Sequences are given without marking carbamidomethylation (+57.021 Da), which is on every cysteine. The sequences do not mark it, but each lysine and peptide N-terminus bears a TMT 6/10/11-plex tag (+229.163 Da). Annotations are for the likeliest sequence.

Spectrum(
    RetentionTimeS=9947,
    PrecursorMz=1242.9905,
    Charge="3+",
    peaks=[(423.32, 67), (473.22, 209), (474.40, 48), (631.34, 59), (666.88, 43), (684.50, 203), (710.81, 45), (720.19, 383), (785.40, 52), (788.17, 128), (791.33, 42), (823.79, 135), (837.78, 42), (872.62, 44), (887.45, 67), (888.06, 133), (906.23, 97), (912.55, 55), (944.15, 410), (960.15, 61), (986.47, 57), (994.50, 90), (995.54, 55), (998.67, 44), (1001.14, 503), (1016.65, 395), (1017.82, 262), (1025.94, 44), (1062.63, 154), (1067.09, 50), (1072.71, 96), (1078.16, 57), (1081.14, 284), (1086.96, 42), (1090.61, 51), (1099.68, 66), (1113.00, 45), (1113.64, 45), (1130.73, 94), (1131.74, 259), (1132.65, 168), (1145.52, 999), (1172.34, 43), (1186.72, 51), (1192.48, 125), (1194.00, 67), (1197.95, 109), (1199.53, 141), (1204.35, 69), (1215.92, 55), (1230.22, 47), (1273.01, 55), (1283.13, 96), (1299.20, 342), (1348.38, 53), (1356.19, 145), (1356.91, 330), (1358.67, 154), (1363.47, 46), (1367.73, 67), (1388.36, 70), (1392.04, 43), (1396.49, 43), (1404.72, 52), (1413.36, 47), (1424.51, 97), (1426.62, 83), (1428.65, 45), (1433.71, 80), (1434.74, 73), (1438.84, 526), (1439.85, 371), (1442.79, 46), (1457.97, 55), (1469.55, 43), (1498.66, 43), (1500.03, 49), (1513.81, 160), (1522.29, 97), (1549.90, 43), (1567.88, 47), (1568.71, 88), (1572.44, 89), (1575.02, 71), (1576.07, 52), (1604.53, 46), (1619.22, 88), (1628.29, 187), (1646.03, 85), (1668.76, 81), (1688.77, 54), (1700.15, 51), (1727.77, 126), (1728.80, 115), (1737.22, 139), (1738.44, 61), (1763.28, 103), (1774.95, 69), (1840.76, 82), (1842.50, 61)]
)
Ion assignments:
684.50,y4
785.40,y5 +T
872.62,y6 +S
1016.65,y8 +GS
1131.74,y9 +N(deam)
1438.84,y12 +PPI
720.19,y12^2+
1567.88,y13 +E
1727.77,y14 +C
666.88,b7^2+
1575.02,b9 +IE
788.17,b9^2+
1646.03,b10 +A
823.79,b10^2+
944.15,b12^2+ +QL
1145.52,b15^2+ +ICE
1356.19,b19^2+
1522.29,b23^2+
1628.29,b25^2+ +PN
998.67,y8-H2O
1113.64,y9-H2O
1549.90,y13-H2O
1072.71,b5-NH3
1186.72,b6-NH3
1017.82,y8 iso1
1132.65,y9 iso1
1439.85,y12 iso1
1576.07,b9 iso1
1728.80,y14 iso1
Peptide: FEKPENEIEAQLICEPPIN(deam)GSSTPNPK - moderate, 70%

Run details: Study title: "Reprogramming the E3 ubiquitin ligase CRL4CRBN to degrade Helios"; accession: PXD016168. Sample from Homo sapiens. Sample conditions: run type: fraction series; strain: Jurkat; material: cells; health: T-cell acute lymphoblastic leukemia cell line; time: 4 hours; tmt channels: vehicle (DMSO) x3, ALV1 1 µM, ALV2 1 µM; fraction: 16. Proteolysis was carried out with trypsin. Fragmentation was carried out by CID, with Orbitrap Fusion Lumos as the instrument. Fragment m/z values are accurate only to about 0.5.